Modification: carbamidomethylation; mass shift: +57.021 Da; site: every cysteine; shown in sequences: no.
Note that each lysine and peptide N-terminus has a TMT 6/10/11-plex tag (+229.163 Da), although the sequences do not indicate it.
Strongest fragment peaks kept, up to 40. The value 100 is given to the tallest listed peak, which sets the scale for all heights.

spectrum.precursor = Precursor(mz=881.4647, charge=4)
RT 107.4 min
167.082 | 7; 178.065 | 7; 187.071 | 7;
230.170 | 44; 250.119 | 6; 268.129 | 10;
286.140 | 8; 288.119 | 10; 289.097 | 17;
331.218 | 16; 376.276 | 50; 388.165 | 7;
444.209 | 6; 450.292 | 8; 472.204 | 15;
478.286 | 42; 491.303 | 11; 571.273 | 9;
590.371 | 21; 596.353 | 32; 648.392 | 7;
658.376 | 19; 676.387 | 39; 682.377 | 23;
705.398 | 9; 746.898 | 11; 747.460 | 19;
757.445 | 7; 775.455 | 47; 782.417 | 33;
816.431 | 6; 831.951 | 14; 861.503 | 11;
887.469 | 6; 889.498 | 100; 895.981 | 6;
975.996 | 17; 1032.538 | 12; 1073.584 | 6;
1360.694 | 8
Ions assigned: 376.28 is y1 +K | 491.30 is y2 +D | 590.37 is y3 +V | 705.40 is y4 +D | 596.35 is y6(2+) +KE | 682.38 is y8(2+) +GD | 746.90 is y9(2+) +E | 782.42 is y10(2+) +A | 831.95 is y11(2+) +V | 895.98 is y12(2+) +Q | 976.00 is y13(2+) +C | 1032.54 is y14(2+) +I | 331.22 is b1 +T | 478.29 is b2 +F | 676.39 is b4 +PT | 775.46 is b5 +V | 889.50 is b6 +N | 1073.58 is b8 +PS | 1360.69 is b11 +TGE | 816.43 is y5-H2O | 887.47 is y12-NH3(2+) | 658.38 is b4-H2O | 757.45 is b5-H2O | 450.29 is a2 | 648.39 is a4 | 747.46 is a5 | 861.50 is a6 | 187.07 is internal GE | 268.13 is internal PST-H2O | 286.14 is internal PST | 288.12 is internal TGE | 289.10 is internal CQ | 388.17 is internal CQV | 472.20 is internal PSTGE | 571.27 is internal PSTGEV | 230.17 is cleaved tag
Sequences that fit: {"TFPTVNPSTGEVICQVAEGDKEDVDK": 0.99}
Formula: C144[13C]12H251N34[15N]3O52S | Theoretical neutral mass: 3521.8168 Da | Precursor error: +3.7 ppm | Intensity explained: 96% | Cleavages seen: 19 of 25 | Source protein: Aldehyde dehydrogenase, mitochondrial (ALDH2, P05091) | Taxon: Homo sapiens | Stretches of unproven order: P3-T4, P7-S8, T9-E11, G19-D20, K21-E22

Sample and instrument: The sample analysed here came from Homo sapiens. Recorded for this sample: run type: fraction series; material: cells; fraction: 3. Enzyme used for proteolysis: trypsin. Run on Q Exactive HF, fragmented with HCD.